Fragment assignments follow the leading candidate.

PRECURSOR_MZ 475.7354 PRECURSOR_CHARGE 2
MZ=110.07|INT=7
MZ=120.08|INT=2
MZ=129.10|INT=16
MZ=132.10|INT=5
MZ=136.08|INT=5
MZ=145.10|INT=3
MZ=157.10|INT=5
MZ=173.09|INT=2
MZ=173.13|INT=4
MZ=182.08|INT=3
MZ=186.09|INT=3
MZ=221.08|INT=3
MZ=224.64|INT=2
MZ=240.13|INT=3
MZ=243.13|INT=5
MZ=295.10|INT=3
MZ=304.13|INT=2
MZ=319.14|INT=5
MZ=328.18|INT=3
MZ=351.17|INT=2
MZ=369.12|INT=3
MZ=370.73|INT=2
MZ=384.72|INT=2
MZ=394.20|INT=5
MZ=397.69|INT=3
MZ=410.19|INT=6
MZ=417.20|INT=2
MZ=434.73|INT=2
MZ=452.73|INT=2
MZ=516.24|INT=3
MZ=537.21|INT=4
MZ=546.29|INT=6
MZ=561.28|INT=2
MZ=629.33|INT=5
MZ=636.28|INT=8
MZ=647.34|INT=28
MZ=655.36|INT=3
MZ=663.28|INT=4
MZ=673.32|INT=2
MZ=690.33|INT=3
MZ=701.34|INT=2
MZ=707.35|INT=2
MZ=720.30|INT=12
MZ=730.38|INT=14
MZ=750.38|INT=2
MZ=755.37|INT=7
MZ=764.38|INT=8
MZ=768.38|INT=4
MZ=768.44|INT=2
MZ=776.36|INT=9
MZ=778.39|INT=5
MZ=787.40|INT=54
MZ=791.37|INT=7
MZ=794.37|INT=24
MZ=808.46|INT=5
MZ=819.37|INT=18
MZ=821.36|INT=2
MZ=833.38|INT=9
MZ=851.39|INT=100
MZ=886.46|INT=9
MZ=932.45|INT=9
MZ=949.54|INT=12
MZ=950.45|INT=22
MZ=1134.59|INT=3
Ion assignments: y1 132.10, y4 546.29, y5 647.34, y6 794.37, y6^2+ 397.69, y7 851.39, b2 157.10, b3 304.13, b5 561.28, b6 690.33, b7 819.37, b7^2+ 410.19, y2-H2O 243.13, y5-H2O 629.33, y6-CH4SO 730.38, y6-H2O 776.36, y7-CH4SO 787.40, y7-H2O 833.38, y7-H2O^2+ 417.20, b3-CH4SO 240.13, b7-CH4SO 755.37, a2 129.10, a7 791.37, int(TREE) 516.24
Proposed peptides:
1) VGM(ox)TREEL: very high
PTMs: oxidation on M3 | Molecular formula: C38H67N11O15S | Share of listed intensity explained: 65% | Bond coverage: 7 of 7 | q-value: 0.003 | Protein: Endoplasmin (HSP90B1, P14625) | Species: Homo sapiens | Observed mass: 949.456 Da | Order not fixed by the main ion series: none

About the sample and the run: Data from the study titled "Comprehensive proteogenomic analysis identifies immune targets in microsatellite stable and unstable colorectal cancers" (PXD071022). The sample material stems from Homo sapiens. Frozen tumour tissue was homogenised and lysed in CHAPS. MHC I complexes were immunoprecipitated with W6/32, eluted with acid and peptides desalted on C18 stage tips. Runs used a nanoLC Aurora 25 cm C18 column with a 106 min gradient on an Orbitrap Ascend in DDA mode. Sample conditions: material: primary tumor tissue (colon); clinical group: colorectal adenocarcinoma; extract: HLA class I peptides (W6/32 immunoprecipitation). Enzyme field: none; sample not digested. The instrument in this experiment was Orbitrap Ascend.